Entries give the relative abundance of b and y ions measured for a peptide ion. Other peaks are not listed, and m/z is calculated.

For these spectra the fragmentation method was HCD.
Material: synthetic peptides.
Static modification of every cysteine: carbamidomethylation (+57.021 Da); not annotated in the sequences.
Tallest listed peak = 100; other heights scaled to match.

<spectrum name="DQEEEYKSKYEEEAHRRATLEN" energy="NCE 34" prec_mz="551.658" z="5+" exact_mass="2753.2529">
<mz_array>133.061 244.093 373.135 498.770 534.289 539.925 582.624 598.810 611.634 654.333 663.331 708.687 727.853 751.701 794.716 809.384 831.726 873.432 916.948 980.995</mz_array>
<intensity_array>100 25 2 3 9 3 2 9 7 17 19 10 18 6 6 24 2 3 12 2</intensity_array>
<ion>"y1" "b2" "b3" "y8 2+" "y9 2+" "y13 3+" "y14 3+" "y10 2+" "y15 3+" "y16 3+" "y11 2+" "y17 3+" "y12 2+" "y18 3+" "y19 3+" "y13 2+" "b20 3+" "y14 2+" "y15 2+" "y16 2+"</ion>
</spectrum>

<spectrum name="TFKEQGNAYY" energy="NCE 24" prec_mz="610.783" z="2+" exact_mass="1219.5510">
<mz_array>182.081 249.123 345.145 377.218 403.196 416.182 438.714 520.246 560.259 587.246 634.320 691.341 715.305 805.384 844.347 876.421 972.442 1039.484 1119.510</mz_array>
<intensity_array>55 19 77 3 10 6 34 25 3 7 17 4 3 10 3 100 46 38 3</intensity_array>
<ion>"y1" "b2" "y2" "b3" "b7 2+" "y3" "b8 2+" "b9 2+" "y9 2+" "y5" "b5" "b6" "y6" "b7" "y7" "b8" "y8" "b9" "y9"</ion>
</spectrum>

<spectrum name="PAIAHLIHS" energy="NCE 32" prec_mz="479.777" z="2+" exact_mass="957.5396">
<mz_array>106.050 169.097 243.109 282.181 302.184 303.672 339.190 353.218 356.193 395.732 427.256 431.251 469.277 490.277 603.361 606.336 677.373 716.445 790.457 861.494</mz_array>
<intensity_array>17 100 53 24 7 5 9 10 23 10 12 14 16 32 54 26 36 21 25 21</intensity_array>
<ion>"y1" "b2" "y2" "b3" "b6 2+" "y5 2+" "y6 2+" "b4" "y3" "y7 2+" "b8 2+" "y8 2+" "y4" "b5" "b6" "y5" "y6" "b7" "y7" "y8"</ion>
</spectrum>